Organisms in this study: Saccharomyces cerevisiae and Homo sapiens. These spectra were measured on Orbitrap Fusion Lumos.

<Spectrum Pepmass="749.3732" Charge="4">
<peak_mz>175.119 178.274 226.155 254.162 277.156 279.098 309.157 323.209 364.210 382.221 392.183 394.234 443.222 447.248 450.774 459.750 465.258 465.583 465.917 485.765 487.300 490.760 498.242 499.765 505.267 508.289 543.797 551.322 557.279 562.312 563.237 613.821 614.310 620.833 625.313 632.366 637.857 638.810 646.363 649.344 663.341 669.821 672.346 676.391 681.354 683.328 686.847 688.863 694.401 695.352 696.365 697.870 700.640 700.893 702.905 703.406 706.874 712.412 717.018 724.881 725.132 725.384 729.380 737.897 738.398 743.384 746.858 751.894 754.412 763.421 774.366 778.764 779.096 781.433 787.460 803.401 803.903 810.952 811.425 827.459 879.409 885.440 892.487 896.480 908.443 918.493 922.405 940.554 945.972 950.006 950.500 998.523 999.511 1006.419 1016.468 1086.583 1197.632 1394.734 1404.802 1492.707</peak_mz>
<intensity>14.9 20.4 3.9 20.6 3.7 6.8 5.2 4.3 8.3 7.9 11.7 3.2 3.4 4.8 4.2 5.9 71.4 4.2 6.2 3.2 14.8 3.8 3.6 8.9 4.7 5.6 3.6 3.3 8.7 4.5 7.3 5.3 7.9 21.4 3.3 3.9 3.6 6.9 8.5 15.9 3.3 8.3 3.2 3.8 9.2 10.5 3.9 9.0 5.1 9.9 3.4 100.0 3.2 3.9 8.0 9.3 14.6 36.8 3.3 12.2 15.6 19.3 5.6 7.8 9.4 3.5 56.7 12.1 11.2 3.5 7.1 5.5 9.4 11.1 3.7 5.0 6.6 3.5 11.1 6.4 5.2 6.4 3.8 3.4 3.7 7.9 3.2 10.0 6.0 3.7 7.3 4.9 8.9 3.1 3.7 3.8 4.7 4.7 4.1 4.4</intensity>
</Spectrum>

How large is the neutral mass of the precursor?
(m/z − 1.00728) × 4 = 2993.464 Da.

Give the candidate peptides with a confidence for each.
  RPQT(ph)PPKIDYLLPGPGPAHS(ph)PQPSKR (99%)

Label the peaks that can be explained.
175.12 [y1], 487.30 [y4], 712.41 [y6], 879.41 [y7], 1016.47 [y8], 669.82 [y12^2], 1492.71 [y14], 746.86 [y14^2], 498.24 [y14^3], 803.40 [y15^2], 811.43 [y22^3], 254.16 [b2], 382.22 [b3], 563.24 [b4], 885.44 [b7], 443.22 [b7^2], 998.52 [b8], 499.77 [b8^2], 557.28 [b9^2], 638.81 [b10^2], 695.35 [b11^2], 751.89 [b12^2], 694.40 [y6-18], 781.43 [y7-98], 918.49 [y8-98], 459.75 [y8-98^2], 1086.58 [y10-98], 543.80 [y10-98^2], 620.83 [y12-98^2], 649.34 [y13-98^2], 1394.73 [y14-98], 697.87 [y14-98^2], 754.41 [y15-98^2], 810.95 [y16-98^2], 892.49 [y17-98^2], 950.01 [y18-98^2], 364.21 [b3-18], 465.26 [b4-98], 562.31 [b5-98], 787.46 [b7-98], 394.23 [b7-98^2], 450.77 [b8-98^2], 490.76 [b8-18^2], 508.29 [b9-98^2], 646.36 [b11-98^2], 1404.80 [b12-98], 702.91 [b12-98^2], 743.38 [b12-17^2], 724.88 [parent-98^4], 226.16 [internal PK], 277.16 [internal YL], 279.10 [internal DY], 309.16 [internal PGPG], 323.21 [internal PPK], 392.18 [internal IDY], 505.27 [internal IDYL], 551.32 [internal PPKID], 703.41 [b12-98^2 M+1], 725.13 [parent-98^4 M+1], 725.38 [parent-98^4 M+2], 803.90 [y15^2 M+1], 950.50 [y18-98^2 M+1]

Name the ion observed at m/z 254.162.
Ion: b2. m/z: 254.162. Corresponds to the first 2 residues (RP), charge 1+.

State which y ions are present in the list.
y1, y4, y6, y7, y8, y12, y14, y15 and y22.

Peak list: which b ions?
b2, b3, b4, b7, b8, b9, b10, b11 and b12.

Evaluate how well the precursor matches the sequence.
Since the calculated m/z is 749.3742, the error works out to -1.4 ppm.